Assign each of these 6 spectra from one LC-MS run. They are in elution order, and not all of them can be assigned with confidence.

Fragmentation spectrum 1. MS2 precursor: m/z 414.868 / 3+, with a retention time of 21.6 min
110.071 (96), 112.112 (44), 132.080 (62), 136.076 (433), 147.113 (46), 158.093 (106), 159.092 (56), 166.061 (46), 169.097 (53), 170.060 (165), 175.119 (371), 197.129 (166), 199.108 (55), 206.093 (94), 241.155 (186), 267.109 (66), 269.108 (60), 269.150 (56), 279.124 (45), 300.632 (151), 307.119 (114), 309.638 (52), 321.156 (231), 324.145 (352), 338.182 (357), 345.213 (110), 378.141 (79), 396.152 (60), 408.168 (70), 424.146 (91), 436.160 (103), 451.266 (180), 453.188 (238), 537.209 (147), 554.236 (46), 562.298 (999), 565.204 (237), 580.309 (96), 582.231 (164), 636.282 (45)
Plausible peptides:
  WHEEVE(-18.01)IYR | 0.85
  another sequence or form | 0.15
Fragment ions:
- y1, 175.119
- y2, 338.182
- y3, 451.266
- y4, 562.298
- b2, 324.145
- b3, 453.188
- b4, 582.231
- y1-NH3, 158.093
- y2-NH3, 321.156
- a4, 554.236
- int(HE), 267.109
- int(HEE-H2O), 378.141
- int(HEE), 396.152
- imm(H), 110.071
- imm(Y), 136.076
- imm(W), 159.092

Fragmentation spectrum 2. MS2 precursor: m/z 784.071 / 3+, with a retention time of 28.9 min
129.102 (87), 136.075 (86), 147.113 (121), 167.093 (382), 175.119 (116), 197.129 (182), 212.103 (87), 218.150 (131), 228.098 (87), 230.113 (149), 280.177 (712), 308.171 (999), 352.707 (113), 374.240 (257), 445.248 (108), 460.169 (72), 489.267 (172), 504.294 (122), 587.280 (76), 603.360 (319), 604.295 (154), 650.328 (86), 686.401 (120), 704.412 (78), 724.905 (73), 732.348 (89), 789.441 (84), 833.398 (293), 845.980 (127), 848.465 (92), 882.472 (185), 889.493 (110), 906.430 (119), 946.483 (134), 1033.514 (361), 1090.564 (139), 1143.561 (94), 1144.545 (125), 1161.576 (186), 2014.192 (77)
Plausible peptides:
  H(+57.02)IPVVTQGSNVQSLTQDDGVAK | 0.40
  (+57.02)-HIPVVTQGSNVQSLTQDDGVAK | 0.30
  another sequence or form | 0.30
Positional isomers that this scan does not fully resolve.
Fragment ions (best match):
- y1, 147.113
- y2, 218.150
- y4, 374.240
- y5, 489.267
- y6, 604.295
- y7, 732.348
- y8, 833.398
- y9, 946.483
- y10, 1033.514
- y11, 1161.576
- b2, 308.171
- b4, 504.294
- b5, 603.360
- b6, 704.412
- b6++, 352.707
- b8, 889.493
- b8++, 445.248
- b10, 1090.564
- y1-H2O, 129.102
- y11-H2O, 1143.561
- y11-NH3, 1144.545
- b6-H2O, 686.401
- a1, 167.093
- a2, 280.177
- int(PV), 197.129
- int(TQ-H2O), 212.103
- int(TQ), 230.113
- int(TQDD), 460.169

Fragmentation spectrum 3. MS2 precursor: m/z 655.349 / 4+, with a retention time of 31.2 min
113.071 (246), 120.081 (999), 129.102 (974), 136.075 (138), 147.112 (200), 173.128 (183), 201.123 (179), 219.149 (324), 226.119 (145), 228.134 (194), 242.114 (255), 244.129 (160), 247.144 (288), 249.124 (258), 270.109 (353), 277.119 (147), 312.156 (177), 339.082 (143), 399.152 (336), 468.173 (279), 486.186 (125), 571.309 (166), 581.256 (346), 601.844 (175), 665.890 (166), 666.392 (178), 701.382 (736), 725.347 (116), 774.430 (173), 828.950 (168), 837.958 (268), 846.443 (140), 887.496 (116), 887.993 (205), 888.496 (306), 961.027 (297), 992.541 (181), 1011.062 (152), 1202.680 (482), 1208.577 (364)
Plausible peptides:
  (+26.02)-NEESLVFVQTDKPIYKPEQTVK | 0.85
  another sequence or form | 0.15
Fragment ions:
- y1, 147.112
- y6, 701.382
- y8, 992.541
- y10, 1202.680
- y10++, 601.844
- y11++, 665.890
- y14++, 837.958
- y15++, 887.496
- y16++, 961.027
- b2, 270.109
- b3, 399.152
- b4, 486.186
- y1-H2O, 129.102
- y14-H2O++, 828.950
- b4-H2O, 468.173
- b5-H2O, 581.256
- a1, 113.071
- a2, 242.114
- int(SL-CO), 173.128
- int(SL), 201.123
- int(VF-CO), 219.149
- int(VQ), 228.134
- int(DK), 244.129
- int(VF), 247.144
- imm(F), 120.081
- imm(Y), 136.075
- y11++ 13C, 666.392
- y15++ 13C, 887.993
- y15++ 13C2, 888.496

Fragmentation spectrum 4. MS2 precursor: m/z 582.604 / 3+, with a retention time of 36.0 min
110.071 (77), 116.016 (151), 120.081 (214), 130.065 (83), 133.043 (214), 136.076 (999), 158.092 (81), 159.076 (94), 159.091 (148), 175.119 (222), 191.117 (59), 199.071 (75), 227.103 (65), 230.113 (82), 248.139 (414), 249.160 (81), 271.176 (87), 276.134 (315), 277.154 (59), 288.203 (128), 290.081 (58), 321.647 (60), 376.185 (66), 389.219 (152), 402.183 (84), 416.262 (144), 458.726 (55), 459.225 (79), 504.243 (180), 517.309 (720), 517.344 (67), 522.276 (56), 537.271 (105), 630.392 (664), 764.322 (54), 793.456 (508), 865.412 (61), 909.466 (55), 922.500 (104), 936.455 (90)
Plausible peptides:
  (+57.02)-AFLDC(+57.02)C(+57.02)EYITQLR | 0.75
  another sequence or form | 0.25
Fragment ions:
- y1, 175.119
- y2, 288.203
- y3, 416.262
- y4, 517.309
- y5, 630.392
- y6, 793.456
- y7, 922.500
- b2, 276.134
- b3, 389.219
- b4, 504.243
- y1-NH3, 158.092
- y2-NH3, 271.176
- a2, 248.139
- int(TQ), 230.113
- int(YI-CO), 249.160
- int(YI), 277.154
- int(C(+57.02)E), 290.081
- int(FLD), 376.185
- imm(F), 120.081
- imm(C(cam)), 133.043
- imm(Y), 136.076

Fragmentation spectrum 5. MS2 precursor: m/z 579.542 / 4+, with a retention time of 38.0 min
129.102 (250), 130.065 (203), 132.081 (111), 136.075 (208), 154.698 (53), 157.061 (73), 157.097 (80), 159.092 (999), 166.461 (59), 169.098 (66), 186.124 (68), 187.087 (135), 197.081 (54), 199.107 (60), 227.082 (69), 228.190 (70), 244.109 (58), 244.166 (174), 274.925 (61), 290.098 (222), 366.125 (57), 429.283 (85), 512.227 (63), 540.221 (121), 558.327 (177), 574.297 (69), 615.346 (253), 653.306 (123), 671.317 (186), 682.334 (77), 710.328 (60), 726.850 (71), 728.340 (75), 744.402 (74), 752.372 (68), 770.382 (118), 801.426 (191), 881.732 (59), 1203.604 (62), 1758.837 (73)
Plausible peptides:
  EGAHYLVWGVSSDLWGEK(+57.02)PK | 0.40
  another sequence or form | 0.60
Fragment ions:
- y2, 244.166
- y3, 429.283
- y4, 558.327
- y5, 615.346
- y6, 801.426
- y10, 1203.604
- b6, 671.317
- b7, 770.382
- y1-H2O, 129.102
- b5-H2O, 540.221
- b6-H2O, 653.306
- b7-H2O, 752.372
- int(GV), 157.097
- int(WG), 244.109
- int(SSD), 290.098
- imm(Y), 136.075
- imm(W), 159.092

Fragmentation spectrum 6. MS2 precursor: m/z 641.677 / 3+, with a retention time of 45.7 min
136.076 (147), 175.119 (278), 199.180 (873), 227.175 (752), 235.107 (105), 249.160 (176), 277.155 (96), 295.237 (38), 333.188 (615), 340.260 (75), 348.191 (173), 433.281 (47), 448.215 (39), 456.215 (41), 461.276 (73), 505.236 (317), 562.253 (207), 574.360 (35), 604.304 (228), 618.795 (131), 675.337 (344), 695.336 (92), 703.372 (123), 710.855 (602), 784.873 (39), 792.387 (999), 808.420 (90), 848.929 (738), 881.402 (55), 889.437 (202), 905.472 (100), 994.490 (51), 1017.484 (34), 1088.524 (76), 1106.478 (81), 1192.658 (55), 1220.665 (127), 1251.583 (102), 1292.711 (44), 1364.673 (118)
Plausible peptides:
  LLIYAILPDGEVVGDSAR, carrying a sodium ion in place of a proton (+21.982 Da) at an undetermined site | 0.90
Fragment ions:
- y1, 175.119
- y3, 333.188
- y4, 448.215
- y5, 505.236
- y6, 604.304
- y7, 703.372
- y9, 889.437
- y11++, 562.253
- y12++, 618.795
- y13++, 675.337
- y14++, 710.855
- y15++, 792.387
- y16++, 848.929
- y17++, 905.472
- b2, 227.175
- b3, 340.260
- b5, 574.360
- y11-NH3, 1106.478
- a2, 199.180
- int(YA), 235.107
- int(IY-CO), 249.160
- int(IY), 277.155
- int(IYA), 348.191
- int(LIYA), 461.276
- imm(Y), 136.076

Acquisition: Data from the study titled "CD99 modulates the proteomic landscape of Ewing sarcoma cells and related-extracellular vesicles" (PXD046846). This one is from Homo sapiens. Vesicles precipitated from 24 h conditioned medium (vesicle-depleted serum) with ExoQuick-TC, desalted, RIPA lysis, acetone precipitation, reduction/alkylation, trypsin digestion; C18 UHPLC, Q Exactive Plus, positive mode, data-dependent top 10 HCD, label-free MaxQuant quantification. Sample details: strain: TC-71; material: extracellular vesicles from cell culture medium; health: Ewing sarcoma; medium: IMDM with 10% vesicle-depleted fetal bovine serum; time: 24 h conditioning; extract: RIPA lysate, tryptic digest. The protease here was trypsin.